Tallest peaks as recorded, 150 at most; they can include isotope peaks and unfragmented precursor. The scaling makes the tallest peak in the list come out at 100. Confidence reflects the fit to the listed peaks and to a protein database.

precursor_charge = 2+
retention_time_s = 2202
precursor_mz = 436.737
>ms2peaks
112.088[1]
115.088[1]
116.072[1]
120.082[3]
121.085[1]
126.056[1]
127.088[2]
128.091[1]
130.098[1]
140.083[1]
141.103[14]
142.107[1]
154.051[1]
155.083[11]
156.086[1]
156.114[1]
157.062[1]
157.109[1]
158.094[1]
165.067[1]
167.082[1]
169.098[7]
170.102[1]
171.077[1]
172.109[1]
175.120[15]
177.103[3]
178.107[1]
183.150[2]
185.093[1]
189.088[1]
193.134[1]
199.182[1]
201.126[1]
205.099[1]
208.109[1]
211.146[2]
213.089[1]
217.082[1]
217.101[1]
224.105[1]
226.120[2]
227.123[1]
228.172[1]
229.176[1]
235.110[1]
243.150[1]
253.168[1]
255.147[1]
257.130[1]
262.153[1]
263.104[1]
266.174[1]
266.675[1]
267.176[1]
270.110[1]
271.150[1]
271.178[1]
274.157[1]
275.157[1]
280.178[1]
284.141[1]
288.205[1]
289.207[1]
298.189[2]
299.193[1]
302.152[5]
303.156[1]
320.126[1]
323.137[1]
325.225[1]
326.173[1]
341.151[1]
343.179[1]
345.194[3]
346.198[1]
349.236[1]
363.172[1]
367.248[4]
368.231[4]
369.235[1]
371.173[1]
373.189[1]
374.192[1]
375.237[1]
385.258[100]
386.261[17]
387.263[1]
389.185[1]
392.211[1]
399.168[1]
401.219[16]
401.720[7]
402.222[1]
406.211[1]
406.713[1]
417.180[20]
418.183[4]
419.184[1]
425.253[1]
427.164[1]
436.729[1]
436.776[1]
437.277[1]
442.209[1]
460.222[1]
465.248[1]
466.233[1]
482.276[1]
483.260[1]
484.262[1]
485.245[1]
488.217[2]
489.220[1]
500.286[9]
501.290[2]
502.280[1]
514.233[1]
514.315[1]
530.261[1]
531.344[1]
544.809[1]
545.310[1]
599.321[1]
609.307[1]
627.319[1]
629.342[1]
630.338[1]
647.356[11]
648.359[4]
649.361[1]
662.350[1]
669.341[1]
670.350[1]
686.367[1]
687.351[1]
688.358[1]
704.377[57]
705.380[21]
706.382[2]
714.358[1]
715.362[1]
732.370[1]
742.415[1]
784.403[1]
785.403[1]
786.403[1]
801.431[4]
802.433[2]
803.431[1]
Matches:
1. APGFDPLR, firm
Mods: none
Chemical formula: C40H61N11O11
Monoisotopic mass: 871.4552 Da
Protein's organism: Homo sapiens
Measured neutral mass: 871.459 Da
Order not shown by the fragments: none
Peak labels: 112.088 [imm. R-NH3] | 120.082 [imm. F] | 121.085 [imm. F M+1] | 127.088 [internal-PG-CO] | 128.091 [internal-PG-CO M+1] | 141.103 [a2] | 142.107 [a2 M+1] | 155.083 [internal-PG] | 156.086 [internal-PG M+1] | 157.109 [y1-H2O] | 158.094 [y1-NH3] | 169.098 [b2] | 170.102 [b2 M+1] | 175.120 [y1] | 177.103 [internal-GF-CO] | 178.107 [internal-GF-CO M+1] | 183.150 [internal-PL-CO] | 185.093 [internal-DP-CO] | 205.099 [internal-GF] | 208.109 [b3-H2O] | 211.146 [internal-PL] | 213.089 [internal-DP] | 226.120 [b3] | 227.123 [b3 M+1] | 235.110 [internal-FD-CO] | 263.104 [internal-FD] | 271.178 [y2-NH3] | 288.205 [y2] | 289.207 [y2 M+1] | 302.152 [internal-PGF] | 303.156 [internal-PGF M+1] | 320.126 [internal-GFD] | 326.173 [internal-DPL] | 345.194 [a4] | 346.198 [a4 M+1] | 367.248 [y3-H2O] | 368.231 [y3-NH3] | 369.235 [y3-NH3 M+1] | 373.189 [b4] | 374.192 [b4 M+1] | 385.258 [y3] | 386.261 [y3 M+1] | 387.263 [y3 M+2] | 392.211 [y7-H2O 2+] | 401.219 [y7 2+] | 401.720 [y7 2+ M+1] | 402.222 [y7 2+ M+2] | 417.180 [internal-PGFD] | 418.183 [internal-PGFD M+1] | 419.184 [internal-PGFD M+2] | 460.222 [a5] | 482.276 [y4-H2O] | 483.260 [y4-NH3] | 484.262 [y4-NH3 M+1] | 488.217 [b5] | 489.220 [b5 M+1] | 500.286 [y4] | 501.290 [y4 M+1] | 514.233 [internal-PGFDP] | 627.319 [internal-PGFDPL] | 629.342 [y5-H2O] | 647.356 [y5] | 648.359 [y5 M+1] | 649.361 [y5 M+2] | 686.367 [y6-H2O] | 687.351 [y6-NH3] | 688.358 [y6-NH3 M+1] | 704.377 [y6] | 705.380 [y6 M+1] | 706.382 [y6 M+2] | 784.403 [y7-NH3] | 801.431 [y7] | 802.433 [y7 M+1] | 803.431 [y7 M+2]

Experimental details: Material from Homo sapiens was analysed. Fragmentation by HCD.